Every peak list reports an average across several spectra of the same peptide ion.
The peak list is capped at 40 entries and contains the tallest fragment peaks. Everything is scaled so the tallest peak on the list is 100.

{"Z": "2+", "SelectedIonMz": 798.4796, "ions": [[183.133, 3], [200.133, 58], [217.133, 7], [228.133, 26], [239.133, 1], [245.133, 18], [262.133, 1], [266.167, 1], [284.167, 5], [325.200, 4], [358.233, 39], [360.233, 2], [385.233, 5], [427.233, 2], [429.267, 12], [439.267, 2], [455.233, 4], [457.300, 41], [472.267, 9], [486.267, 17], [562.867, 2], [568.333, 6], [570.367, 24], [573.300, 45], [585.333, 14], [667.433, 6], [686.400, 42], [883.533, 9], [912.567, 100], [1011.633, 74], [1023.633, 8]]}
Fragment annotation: [(284.167, "y_2 +HK"), (385.233, "y_3 +T"), (486.267, "y_4 +T"), (573.300, "y_5 +S"), (686.400, "y_6 +I"), (912.567, "y_8 +IL"), (1011.633, "y_9 +V"), (562.867, "y_10^2+ +L"), (228.133, "b_2 +NI"), (325.200, "b_3 +P"), (472.267, "b_4 +F"), (585.333, "b_5 +L"), (1023.633, "b_9"), (266.167, "y_2-H2O"), (455.233, "b_4-NH3"), (568.333, "b_5-NH3"), (200.133, "a_2"), (217.133, "int PF-CO"), (245.133, "int PF"), (360.233, "int FLV"), (570.367, "int PFLVI")]
Possible identities:
1) NIPFLVILISTTHK (very strong)
Mods: none; Molecular formula: C76H126N18O19; Backbone bonds with an ion: 10 of 13; Stretches of unproven order: N1-I2, H13-K14

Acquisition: The sample derives from Rattus norvegicus. The fragments were produced by CID.